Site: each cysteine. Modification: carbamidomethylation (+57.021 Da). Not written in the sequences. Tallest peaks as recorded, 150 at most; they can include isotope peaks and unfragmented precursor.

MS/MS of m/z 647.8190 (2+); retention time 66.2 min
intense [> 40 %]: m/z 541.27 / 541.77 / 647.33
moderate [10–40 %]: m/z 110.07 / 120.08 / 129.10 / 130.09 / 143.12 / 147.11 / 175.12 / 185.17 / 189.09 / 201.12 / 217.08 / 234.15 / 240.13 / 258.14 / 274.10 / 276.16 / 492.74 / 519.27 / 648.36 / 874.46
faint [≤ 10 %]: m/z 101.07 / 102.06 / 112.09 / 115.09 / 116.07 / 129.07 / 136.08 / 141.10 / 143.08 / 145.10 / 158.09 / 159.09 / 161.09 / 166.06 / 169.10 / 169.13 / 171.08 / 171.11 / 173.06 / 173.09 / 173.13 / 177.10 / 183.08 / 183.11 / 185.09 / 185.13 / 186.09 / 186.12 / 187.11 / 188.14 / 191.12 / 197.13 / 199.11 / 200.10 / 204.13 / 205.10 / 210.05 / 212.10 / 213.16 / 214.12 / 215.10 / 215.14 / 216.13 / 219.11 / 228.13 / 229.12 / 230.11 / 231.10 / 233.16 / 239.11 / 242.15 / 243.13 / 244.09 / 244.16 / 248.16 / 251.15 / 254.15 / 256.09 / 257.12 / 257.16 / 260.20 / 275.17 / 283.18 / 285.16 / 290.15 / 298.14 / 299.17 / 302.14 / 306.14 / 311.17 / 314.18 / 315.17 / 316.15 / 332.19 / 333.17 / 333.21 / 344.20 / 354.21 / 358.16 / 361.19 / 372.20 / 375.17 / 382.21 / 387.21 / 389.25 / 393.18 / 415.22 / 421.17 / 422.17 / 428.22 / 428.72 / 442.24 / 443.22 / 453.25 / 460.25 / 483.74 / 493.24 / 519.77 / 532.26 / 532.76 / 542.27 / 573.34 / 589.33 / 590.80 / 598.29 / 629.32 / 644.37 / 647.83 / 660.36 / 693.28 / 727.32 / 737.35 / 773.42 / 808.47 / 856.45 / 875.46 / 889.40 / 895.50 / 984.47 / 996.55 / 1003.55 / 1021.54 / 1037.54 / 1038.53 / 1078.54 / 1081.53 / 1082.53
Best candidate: TDGFTEAIQQGK (0.99)
PTMs: none; Molecular formula: C55H87N15O21; Calculated mass: 1293.6201 Da; Explained intensity: 25%; Protein match: Heterogeneous nuclear ribonucleoprotein K homolog (hrpk-1, P91277); Taxon: Caenorhabditis elegans; Neutral mass: 1293.623 Da
Fragment assignments: 101.07 -> Imm-Q, 102.06 -> Imm-E, 120.08 -> Imm-F, 129.10 -> y1-H2O+, 130.09 -> y1-NH3+, 147.11 -> y1+, 186.12 -> y2-H2O+, 187.11 -> y2-NH3+, 189.09 -> a2+, 204.13 -> y2+, 217.08 -> b2+, 256.09 -> b3-H2O+, 274.10 -> b3+, 302.14 -> int. TEA, 306.14 -> int. GFT, 314.18 -> y6-NH3++, 315.17 -> y3-NH3+, 332.19 -> y3+, 393.18 -> a4+, 421.17 -> b4+, 442.24 -> y4-H2O+, 443.22 -> y4-NH3+, 460.25 -> y4+, 573.34 -> y5+, 644.37 -> y6+, 773.42 -> y7+, 856.45 -> y8-H2O+, 874.46 -> y8+, 1021.54 -> y9+, 1078.54 -> y10+

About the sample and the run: Organisms in this study: Caenorhabditis elegans and Homo sapiens. The proteins were cleaved with trypsin. Acquisition: HCD on Q Exactive HF.